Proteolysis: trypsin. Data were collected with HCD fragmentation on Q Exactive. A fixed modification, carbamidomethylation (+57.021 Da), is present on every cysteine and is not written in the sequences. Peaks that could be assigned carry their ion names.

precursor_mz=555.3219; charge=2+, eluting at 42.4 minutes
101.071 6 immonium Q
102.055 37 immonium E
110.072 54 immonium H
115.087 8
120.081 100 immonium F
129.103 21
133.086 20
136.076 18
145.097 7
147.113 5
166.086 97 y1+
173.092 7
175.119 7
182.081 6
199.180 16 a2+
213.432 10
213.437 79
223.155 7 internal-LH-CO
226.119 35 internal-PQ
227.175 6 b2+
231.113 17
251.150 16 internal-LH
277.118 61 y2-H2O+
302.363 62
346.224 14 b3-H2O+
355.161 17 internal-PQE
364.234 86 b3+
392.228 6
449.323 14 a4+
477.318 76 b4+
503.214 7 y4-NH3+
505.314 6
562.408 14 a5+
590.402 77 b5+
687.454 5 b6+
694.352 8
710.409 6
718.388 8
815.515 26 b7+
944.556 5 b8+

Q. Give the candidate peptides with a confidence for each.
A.
- ILHILPQEF (0.99)